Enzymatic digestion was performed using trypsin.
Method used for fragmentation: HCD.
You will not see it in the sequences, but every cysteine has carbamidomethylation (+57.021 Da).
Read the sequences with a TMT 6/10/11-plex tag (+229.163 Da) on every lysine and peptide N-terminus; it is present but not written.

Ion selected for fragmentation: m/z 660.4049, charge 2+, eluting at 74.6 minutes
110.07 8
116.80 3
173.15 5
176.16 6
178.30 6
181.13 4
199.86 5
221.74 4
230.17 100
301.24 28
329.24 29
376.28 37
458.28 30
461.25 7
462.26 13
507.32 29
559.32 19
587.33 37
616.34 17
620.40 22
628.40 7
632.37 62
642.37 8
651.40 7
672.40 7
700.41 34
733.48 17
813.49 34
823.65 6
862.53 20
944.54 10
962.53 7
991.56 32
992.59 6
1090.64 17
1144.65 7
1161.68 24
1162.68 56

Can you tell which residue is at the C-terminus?
That is lysine (K).

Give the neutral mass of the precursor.
1318.795 Da, where the mass equals 2 times (m/z − 1.00728).

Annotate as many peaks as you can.
y1 +K at 376.28 | y2 +M at 507.32 | y3 +L at 620.40 | y4 +L at 733.48 | y5 +E at 862.53 | y6 +E at 991.56 | b1 +V at 329.24 | b2 +E at 458.28 | b3 +E at 587.33 | b4 +L at 700.41 | b5 +L at 813.49 | b6 +M at 944.54 | a1 at 301.24 | a3 at 559.32 | parent-H2O²⁺ at 651.40 | intact tag at 230.17

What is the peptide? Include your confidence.
VEELLMK
Match confidence: 0.99
Not ruled out: none close

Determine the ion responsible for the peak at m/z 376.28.
You are looking at y1 at m/z 376.28, which corresponds to the last residue (K), charge 1+.

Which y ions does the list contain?
y1, y2, y3, y4, y5 and y6.